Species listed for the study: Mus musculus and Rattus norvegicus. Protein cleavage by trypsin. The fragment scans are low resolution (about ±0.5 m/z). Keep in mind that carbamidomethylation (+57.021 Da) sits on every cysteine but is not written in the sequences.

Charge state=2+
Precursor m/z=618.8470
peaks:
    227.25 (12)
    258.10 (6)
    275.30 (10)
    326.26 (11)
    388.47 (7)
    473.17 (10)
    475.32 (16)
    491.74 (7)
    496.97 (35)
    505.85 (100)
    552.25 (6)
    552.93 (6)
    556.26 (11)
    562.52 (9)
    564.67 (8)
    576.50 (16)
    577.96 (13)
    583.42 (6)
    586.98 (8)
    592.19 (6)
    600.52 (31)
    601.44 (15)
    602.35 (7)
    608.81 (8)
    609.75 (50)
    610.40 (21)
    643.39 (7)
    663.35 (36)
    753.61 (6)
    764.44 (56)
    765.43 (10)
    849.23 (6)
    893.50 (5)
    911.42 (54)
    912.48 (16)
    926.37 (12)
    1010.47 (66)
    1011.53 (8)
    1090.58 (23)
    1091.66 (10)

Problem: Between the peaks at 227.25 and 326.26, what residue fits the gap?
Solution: Subtraction gives 99.01, which matches the residue mass of valine (V) (99.07).

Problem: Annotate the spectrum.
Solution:
b2 227.25
y2-17 258.10
y2 275.30
b3 326.26
y3 388.47
b4 473.17
y4 475.32
y9-18(2+) 496.97
y9(2+) 505.85
b5-18 556.26
y10(2+) 562.52
y5 576.50
parent-18(2+) 609.75
b6-18 643.39
y6 663.35
y7 764.44
y7 isotope 765.43
y8-18 893.50
y8 911.42
y8 isotope 912.48
y9 1010.47
y9 isotope 1011.53
b10 1090.58
b10 isotope 1091.66

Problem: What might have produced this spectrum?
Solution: LLVM(+15.99)TSTSLQK
Probability: 0.99
Alternatives: -

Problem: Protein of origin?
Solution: Huntingtin-interacting protein 1-related protein (Hip1r, Q9JKY5, Mus musculus), residues 836 to 846; number of other genes with the same peptide: 2.